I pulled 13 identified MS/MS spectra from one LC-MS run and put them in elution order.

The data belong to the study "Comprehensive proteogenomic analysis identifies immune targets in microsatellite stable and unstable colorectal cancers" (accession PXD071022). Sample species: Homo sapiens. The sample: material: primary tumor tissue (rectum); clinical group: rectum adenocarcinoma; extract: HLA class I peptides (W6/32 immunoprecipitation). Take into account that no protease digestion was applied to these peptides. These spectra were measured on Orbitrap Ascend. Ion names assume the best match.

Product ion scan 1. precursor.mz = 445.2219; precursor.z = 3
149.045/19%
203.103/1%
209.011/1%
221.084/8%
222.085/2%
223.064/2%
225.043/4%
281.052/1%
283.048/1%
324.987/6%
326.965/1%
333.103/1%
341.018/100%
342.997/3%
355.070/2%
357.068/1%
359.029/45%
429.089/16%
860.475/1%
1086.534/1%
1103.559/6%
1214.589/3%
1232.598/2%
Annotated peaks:
860.475,y6
1103.559,y8 +NE
1232.598,y9 +E
1086.534,y8-NH3
1214.589,y9-H2O
203.103,a2
Putative peptide: TENENEKRKW (prob. 0.90)
Formula: C56H88N18O20
Calculated monoisotopic mass: 1332.6422 Da
Precursor error: +1.2 ppm
Stretches of unproven order: N3-E4, N5-W10

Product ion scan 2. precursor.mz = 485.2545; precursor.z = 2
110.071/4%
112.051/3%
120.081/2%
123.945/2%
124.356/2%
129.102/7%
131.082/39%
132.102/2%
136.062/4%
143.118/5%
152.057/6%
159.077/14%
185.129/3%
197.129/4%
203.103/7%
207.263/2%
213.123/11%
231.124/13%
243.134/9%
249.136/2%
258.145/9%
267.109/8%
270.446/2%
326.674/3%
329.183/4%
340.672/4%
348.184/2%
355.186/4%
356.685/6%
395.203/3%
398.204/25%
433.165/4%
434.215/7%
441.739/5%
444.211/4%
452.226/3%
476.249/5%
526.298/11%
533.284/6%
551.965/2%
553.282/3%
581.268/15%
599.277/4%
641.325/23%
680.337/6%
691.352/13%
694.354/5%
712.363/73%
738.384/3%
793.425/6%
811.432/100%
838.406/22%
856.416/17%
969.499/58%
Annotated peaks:
132.102,y1 +L
398.204,y3 +HE
526.298,y4 +K
641.325,y5 +D
712.363,y6 +A
356.685,y6 2+
811.432,y7 +V
441.739,y8 2+ +A
159.077,b2 +SA
258.145,b3 +V
329.183,b4 +A
444.211,b5 +D
355.186,b7 2+ +KH
838.406,b8 +E
243.134,y2-H2O
694.354,y6-H2O
793.425,y7-H2O
691.352,b7-H2O
131.082,a2
476.249,precursor-H2O 2+
969.499,precursor
267.109,internal-HE
395.203,internal-KHE
452.226,internal-ADKH
110.071,imm. H
Putative peptide: SAVADKHEL (prob. 0.99)
Formula: C41H68N12O15
Calculated monoisotopic mass: 968.4927 Da
Precursor error: +1.8 ppm
Stretches of unproven order: none

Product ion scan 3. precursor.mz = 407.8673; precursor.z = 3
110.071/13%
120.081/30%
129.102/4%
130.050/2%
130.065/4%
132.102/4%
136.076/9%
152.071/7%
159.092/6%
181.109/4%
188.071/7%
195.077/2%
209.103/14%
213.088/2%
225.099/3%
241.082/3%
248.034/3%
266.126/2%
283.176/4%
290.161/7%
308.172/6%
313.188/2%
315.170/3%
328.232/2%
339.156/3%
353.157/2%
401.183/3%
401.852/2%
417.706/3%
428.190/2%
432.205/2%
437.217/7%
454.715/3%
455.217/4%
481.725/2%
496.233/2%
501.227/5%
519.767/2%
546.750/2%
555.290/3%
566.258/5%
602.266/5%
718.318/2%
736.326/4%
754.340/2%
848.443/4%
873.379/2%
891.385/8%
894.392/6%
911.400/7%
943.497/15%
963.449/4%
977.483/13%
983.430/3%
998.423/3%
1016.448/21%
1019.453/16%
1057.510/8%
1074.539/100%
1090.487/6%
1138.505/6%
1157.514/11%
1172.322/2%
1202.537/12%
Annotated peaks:
132.102,y1 +L
555.290,y5
209.103,b2 +HA
308.172,b3 +V
437.217,b4 +E
566.258,b5 +E
754.340,b7 +TS
891.385,b8 +H
1019.453,b9 +Q
1090.487,b10 +A
313.188,y3-H2O
290.161,b3-H2O
736.326,b7-H2O
873.379,b8-H2O
501.227,b9-H2O 2+
181.109,a2
353.157,internal-SHQ
110.071,imm. H
Putative peptide: HAVEETSHQAL (prob. 0.99)
Formula: C51H80N16O19
Calculated monoisotopic mass: 1220.5786 Da
Precursor error: +1.2 ppm
Stretches of unproven order: H1-A2

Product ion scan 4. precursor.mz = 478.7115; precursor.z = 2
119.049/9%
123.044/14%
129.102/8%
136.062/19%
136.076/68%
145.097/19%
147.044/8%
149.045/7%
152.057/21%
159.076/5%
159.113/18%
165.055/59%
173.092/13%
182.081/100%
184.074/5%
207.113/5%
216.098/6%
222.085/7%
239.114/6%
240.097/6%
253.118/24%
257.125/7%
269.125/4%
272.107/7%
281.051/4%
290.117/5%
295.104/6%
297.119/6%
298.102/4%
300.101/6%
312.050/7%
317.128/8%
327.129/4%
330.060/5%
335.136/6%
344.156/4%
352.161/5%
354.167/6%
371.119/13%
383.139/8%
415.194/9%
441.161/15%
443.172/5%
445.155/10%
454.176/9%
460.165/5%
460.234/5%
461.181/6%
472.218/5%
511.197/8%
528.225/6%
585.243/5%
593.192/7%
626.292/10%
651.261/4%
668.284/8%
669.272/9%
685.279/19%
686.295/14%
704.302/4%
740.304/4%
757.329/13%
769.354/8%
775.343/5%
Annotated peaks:
182.081,y1 +Y
253.118,y2 +A
354.167,y3 +T
159.076,b2 +AS
415.194,b4 +QQ
472.218,b5 +G
704.302,b7 +MT
775.343,b8 +A
269.125,b3-H2O
585.243,b6-H2O
686.295,b7-H2O
757.329,b8-H2O
272.107,internal-GMT-H2O
290.117,internal-GMT
317.128,internal-QGM
344.156,internal-SQQ
136.076,imm. Y
Putative peptide: ASQQGMTAY (prob. 0.99)
Formula: C39H61N11O15S
Calculated monoisotopic mass: 955.4069 Da
Precursor error: +1.6 ppm
Stretches of unproven order: A1-S2

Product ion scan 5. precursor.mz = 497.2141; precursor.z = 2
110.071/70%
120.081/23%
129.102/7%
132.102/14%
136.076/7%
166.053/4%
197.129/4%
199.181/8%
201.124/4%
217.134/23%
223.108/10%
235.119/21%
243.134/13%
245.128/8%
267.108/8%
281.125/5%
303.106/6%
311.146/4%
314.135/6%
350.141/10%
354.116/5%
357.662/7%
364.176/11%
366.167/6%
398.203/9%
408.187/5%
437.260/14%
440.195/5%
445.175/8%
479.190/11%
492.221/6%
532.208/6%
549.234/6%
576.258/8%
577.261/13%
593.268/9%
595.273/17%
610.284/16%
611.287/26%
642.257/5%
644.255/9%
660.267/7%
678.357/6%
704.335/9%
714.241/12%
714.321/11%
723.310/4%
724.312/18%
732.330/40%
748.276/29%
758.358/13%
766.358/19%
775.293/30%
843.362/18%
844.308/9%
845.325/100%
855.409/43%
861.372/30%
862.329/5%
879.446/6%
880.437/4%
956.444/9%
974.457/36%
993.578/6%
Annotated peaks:
132.102,y1 +L
445.175,b4
532.208,b5 +S
660.267,b6 +Q
775.293,b7 +D
862.329,b8 +S
201.124,y2-H2O
642.257,b6-H2O
844.308,b8-H2O
Putative peptide: MPTDSQDSL (prob. 0.90)
Formula: C39H64N10O18S
Calculated monoisotopic mass: 992.4121 Da
Precursor error: +1.6 ppm
Stretches of unproven order: M1-D4

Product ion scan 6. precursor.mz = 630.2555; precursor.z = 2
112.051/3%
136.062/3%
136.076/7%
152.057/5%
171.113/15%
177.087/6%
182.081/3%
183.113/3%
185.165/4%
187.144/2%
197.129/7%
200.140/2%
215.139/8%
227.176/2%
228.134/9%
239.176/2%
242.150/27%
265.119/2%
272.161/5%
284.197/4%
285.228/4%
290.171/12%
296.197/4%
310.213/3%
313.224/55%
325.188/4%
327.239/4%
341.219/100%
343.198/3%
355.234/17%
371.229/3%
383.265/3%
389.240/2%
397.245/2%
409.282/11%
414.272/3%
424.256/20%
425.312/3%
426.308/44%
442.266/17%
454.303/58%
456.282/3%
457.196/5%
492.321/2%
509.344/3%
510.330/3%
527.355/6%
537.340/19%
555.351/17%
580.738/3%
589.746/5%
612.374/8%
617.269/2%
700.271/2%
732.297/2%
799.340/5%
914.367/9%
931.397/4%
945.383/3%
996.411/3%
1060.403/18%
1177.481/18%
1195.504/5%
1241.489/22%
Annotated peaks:
182.081,y1 +Y
945.383,y7
1060.403,y8 +D
931.397,b8
265.119,y2-CH4SO
996.411,y8-CH4SO
700.271,b6-NH3
799.340,b7-NH3
914.367,b8-NH3
457.196,b8-H2O 2+
136.076,imm. Y
Putative peptide: QADMRDVDM[+15.9949]Y (prob. 0.90)
Formula: C50H78N14O20S2
Calculated monoisotopic mass: 1258.4958 Da
Precursor error: +0.5 ppm
Stretches of unproven order: Q1-A2, M4-D8

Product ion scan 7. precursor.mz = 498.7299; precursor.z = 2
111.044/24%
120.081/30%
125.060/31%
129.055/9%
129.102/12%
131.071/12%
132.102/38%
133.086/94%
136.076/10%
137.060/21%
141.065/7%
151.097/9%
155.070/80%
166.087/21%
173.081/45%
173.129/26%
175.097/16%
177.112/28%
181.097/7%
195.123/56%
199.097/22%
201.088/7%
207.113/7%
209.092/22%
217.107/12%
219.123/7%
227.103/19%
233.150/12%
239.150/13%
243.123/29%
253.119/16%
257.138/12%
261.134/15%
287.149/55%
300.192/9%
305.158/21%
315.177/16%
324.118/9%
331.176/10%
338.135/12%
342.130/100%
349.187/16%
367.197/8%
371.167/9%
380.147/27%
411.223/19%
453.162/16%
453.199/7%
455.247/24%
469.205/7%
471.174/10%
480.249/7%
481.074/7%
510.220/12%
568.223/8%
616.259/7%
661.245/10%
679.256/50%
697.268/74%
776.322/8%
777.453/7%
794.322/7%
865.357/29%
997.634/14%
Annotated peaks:
132.102,y1 +L
300.192,y3 +PA
227.103,b2 +EP
453.199,b4 +EP
697.268,b6 +ED
794.322,b7 +P
865.357,b8 +A
209.092,b2-H2O
338.135,b3-H2O
679.256,b6-H2O
Putative peptide: EPEPEDPAL (prob. 0.98)
Formula: C43H65N9O18
Calculated monoisotopic mass: 995.4448 Da
Precursor error: +0.5 ppm
Stretches of unproven order: E1-P2, E3-P4, E5-D6

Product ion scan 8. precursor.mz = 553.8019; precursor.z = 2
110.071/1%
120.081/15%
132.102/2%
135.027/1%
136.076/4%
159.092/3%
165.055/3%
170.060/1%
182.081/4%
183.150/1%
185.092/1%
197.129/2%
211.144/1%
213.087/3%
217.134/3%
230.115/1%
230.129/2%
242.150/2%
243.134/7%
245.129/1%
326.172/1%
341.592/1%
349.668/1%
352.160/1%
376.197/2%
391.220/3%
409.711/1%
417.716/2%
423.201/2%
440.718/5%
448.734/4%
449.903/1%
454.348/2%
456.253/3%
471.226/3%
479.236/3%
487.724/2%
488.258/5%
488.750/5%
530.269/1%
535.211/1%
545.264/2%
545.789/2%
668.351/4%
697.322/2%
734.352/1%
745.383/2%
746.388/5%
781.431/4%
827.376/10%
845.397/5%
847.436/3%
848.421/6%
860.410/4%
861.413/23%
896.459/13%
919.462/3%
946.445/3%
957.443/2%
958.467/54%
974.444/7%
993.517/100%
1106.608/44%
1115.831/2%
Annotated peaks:
132.102,y1 +L
668.351,y5
781.431,y6 +L
391.220,y6 2+
896.459,y7 +D
448.734,y7 2+
993.517,y8 +P
211.144,b2 +IP
326.172,b3 +D
847.436,b7
488.258,b8 2+ +Q
242.150,y2-H2O
243.134,y2-NH3
488.750,y8-NH3 2+
958.467,b8-NH3
183.150,a2
185.092,internal-PD-CO
213.087,internal-PD
110.071,imm. H
Putative peptide: IPDLDRHQL (prob. 0.99)
Formula: C48H79N15O15
Calculated monoisotopic mass: 1105.5880 Da
Precursor error: +1.1 ppm
Stretches of unproven order: D5-H7

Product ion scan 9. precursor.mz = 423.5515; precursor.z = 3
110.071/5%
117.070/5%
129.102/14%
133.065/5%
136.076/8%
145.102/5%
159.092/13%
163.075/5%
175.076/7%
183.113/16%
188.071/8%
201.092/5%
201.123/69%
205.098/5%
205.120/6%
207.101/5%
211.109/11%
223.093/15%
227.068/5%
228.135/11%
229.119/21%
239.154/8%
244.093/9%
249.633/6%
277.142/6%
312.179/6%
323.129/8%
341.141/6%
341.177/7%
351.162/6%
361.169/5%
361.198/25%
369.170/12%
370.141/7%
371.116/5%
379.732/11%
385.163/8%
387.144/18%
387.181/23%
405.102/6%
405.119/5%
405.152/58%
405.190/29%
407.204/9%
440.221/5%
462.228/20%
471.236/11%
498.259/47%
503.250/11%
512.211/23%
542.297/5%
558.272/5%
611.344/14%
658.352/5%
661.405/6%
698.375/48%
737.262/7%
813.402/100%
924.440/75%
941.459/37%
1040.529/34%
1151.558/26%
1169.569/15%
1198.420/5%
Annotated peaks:
205.098,y1 +W
361.198,y2 +R
498.259,y3 +H
249.633,y3 2+
611.344,y4 +I
698.375,y5 +S
813.402,y6 +D
407.204,y6 2+
941.459,y7 +Q
471.236,y7 2+
1040.529,y8 +V
1169.569,y9 +E
229.119,b2 +VE
341.177,y5-NH3 2+
924.440,y7-NH3
462.228,y7-H2O 2+
1151.558,y9-H2O
211.109,b2-H2O
201.123,a2
228.135,internal-VQ
244.093,internal-QD
110.071,imm. H
159.092,imm. W
Putative peptide: VEVQDSIHRW (prob. 0.99)
Formula: C56H85N17O17
Calculated monoisotopic mass: 1267.6309 Da
Precursor error: +1.4 ppm
Stretches of unproven order: none

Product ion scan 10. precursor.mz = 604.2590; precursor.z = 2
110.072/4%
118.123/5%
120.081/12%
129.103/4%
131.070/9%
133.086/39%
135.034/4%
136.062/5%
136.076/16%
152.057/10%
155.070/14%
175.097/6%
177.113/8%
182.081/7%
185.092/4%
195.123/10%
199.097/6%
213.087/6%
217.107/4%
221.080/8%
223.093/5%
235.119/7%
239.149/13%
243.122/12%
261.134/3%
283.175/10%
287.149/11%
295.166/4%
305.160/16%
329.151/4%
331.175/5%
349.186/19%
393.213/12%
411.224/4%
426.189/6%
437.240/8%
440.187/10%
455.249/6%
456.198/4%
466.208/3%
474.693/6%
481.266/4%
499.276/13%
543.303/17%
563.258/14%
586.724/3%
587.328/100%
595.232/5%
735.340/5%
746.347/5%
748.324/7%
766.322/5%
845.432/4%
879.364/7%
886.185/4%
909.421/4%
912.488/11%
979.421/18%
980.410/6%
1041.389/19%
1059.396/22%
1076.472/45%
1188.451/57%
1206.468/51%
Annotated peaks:
329.151,y2 +YF
466.208,y3 +H
563.258,y4 +P
735.340,y6 +AT
979.421,y8 +DE
1076.472,y9 +P
879.364,b8
440.187,b8 2+
110.072,imm. H
120.081,imm. F
136.076,imm. Y
Putative peptide: MPDEATPHYF (prob. 0.99)
Formula: C55H74N12O17S
Calculated monoisotopic mass: 1206.5016 Da
Precursor error: +1.6 ppm
Stretches of unproven order: D3-E4, A5-T6, Y9-F10

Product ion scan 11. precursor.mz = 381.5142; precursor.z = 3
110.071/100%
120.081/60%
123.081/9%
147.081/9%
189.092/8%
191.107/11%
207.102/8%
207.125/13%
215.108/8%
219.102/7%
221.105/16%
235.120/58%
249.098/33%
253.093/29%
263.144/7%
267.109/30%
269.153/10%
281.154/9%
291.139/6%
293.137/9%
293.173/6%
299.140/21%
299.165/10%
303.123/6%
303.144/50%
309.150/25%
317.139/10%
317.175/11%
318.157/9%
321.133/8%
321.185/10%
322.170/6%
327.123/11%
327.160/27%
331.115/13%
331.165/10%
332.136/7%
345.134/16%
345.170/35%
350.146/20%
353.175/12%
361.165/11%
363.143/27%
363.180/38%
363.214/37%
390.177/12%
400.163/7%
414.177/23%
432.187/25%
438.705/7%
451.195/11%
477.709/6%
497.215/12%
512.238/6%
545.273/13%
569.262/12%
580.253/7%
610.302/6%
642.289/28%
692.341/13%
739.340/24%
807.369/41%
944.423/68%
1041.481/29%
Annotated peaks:
303.144,y2 +HF
432.187,y3 +E
545.273,y4 +I
692.341,y5 +F
807.369,y6 +D
944.423,y7 +H
1041.481,y8 +P
451.195,b4
414.177,y3-H2O
512.238,y8-H2O 2+
318.157,b3-H2O
580.253,b5-H2O
350.146,internal-PHD
400.163,internal-HDF
497.215,internal-PHDF
610.302,internal-PHDFI
739.340,internal-PHDFIE
110.071,imm. H
120.081,imm. F
Putative peptide: TPHDFIEHF (prob. 0.99)
Formula: C54H71N13O15
Calculated monoisotopic mass: 1141.5193 Da
Precursor error: +1.3 ppm
Stretches of unproven order: H8-F9

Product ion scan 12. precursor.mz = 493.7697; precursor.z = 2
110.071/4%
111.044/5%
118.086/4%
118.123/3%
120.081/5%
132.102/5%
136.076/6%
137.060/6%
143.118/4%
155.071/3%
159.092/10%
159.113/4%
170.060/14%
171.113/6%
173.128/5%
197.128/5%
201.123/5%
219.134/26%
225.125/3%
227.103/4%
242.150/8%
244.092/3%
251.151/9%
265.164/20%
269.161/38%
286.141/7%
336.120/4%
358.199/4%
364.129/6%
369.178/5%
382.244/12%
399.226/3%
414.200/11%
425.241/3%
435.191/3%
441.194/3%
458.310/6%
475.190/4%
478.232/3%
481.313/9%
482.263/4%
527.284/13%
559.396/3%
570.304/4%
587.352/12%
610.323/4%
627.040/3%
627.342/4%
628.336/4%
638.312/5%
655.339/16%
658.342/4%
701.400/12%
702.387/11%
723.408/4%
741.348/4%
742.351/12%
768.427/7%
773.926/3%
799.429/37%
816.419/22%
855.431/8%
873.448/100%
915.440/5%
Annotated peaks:
132.102,y1 +L
269.161,y2 +H
382.244,y3 +I
481.313,y4 +V
701.400,y6 +GY
816.419,y7 +D
873.448,y8 +G
171.113,b2 +IG
286.141,b3 +D
855.431,b8
251.151,y2-H2O
143.118,a2
336.120,internal-DGY
435.191,internal-DGYV
110.071,imm. H
136.076,imm. Y
Putative peptide: IGDGYVIHL (prob. 0.99)
Formula: C46H71N11O13
Calculated monoisotopic mass: 985.5233 Da
Precursor error: +1.6 ppm
Stretches of unproven order: G4-Y5

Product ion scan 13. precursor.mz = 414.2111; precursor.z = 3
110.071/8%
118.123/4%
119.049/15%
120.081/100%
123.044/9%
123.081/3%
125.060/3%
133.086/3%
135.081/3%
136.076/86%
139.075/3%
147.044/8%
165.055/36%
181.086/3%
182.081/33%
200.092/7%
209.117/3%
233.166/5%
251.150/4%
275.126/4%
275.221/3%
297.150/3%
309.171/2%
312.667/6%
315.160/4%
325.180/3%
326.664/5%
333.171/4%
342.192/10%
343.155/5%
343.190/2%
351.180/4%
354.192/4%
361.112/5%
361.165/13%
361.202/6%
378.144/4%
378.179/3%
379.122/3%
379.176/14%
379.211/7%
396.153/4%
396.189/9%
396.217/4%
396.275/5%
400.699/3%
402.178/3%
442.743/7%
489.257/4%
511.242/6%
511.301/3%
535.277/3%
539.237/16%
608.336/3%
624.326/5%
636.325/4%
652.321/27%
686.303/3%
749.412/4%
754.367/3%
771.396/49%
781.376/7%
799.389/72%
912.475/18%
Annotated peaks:
182.081,y1 +Y
402.178,b3 +YTH
539.237,b4 +H
652.321,b5 +L
326.664,b5 2+
799.389,b6 +F
912.475,b7 +I
781.376,b6-H2O
511.242,a4
624.326,a5
771.396,a6
251.150,internal-HL
275.126,internal-HH
489.257,internal-THHL
511.301,internal-HLFI
535.277,internal-HHLF
110.071,imm. H
120.081,imm. F
136.076,imm. Y
Putative peptide: YTHHLFIFY (prob. 0.99)
Formula: C64H81N13O13
Calculated monoisotopic mass: 1239.6077 Da
Precursor error: +3.1 ppm
Stretches of unproven order: Y1-H3